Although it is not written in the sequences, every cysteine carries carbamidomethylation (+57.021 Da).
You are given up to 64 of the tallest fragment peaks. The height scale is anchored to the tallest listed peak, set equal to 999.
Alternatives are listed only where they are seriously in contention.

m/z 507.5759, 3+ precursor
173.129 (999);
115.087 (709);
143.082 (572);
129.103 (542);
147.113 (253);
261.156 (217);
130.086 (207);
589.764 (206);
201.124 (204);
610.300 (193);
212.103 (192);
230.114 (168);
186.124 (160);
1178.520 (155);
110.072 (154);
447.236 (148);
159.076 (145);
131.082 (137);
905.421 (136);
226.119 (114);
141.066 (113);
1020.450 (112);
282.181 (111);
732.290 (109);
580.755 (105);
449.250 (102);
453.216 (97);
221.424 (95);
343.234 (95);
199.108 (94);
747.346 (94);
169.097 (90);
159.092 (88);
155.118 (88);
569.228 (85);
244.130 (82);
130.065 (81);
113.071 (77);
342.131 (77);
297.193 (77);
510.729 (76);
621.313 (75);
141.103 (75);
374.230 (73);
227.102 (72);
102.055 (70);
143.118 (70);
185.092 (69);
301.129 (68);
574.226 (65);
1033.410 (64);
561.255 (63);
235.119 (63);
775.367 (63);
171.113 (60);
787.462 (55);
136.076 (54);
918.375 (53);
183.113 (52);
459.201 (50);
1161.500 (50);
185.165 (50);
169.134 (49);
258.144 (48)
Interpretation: AASLGTDGTHYWNK (confidence 99%)
Modifications: none
Chemical formula: C67H97N19O22
Theoretical neutral mass: 1519.7056 Da
Error: +0.2 ppm
Intensity explained: 73%
Bonds covered: 10 of 13
Source protein: Dihydropyrimidinase (DPYS, Q14117)
Protein's organism: Homo sapiens
Stretches of unproven order: G8-H10
Ions assigned: y1+ 147.11 | y2+ 261.16 | y2++ 131.08 | y3+ 447.24 | y4+ 610.30 | y7+ 905.42 | y7++ 453.22 | y8+ 1020.45 | y8++ 510.73 | y9++ 561.26 | y10+ 1178.52 | y10++ 589.76 | b2+ 143.08 | b3+ 230.11 | y1-H2O+ 129.10 | y1-NH3+ 130.09 | y2-NH3+ 244.13 | y10-NH3+ 1161.50 | y10-H2O++ 580.76 | b3-H2O+ 212.10 | a2+ 115.09 | int(AS-H2O) 141.07 | int(LG-CO) 143.12 | int(AS) 159.08 | int(LG) 171.11 | int(SL-CO) 173.13 | int(SL-H2O) 183.11 | int(SL) 201.12 | int(SLG) 258.14 | int(HY) 301.13 | int(GTHY) 459.20 | Imm-H 110.07 | Imm-Y 136.08 | Imm-W 159.09

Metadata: Sample source (organism): Homo sapiens. Precursors were fragmented using HCD.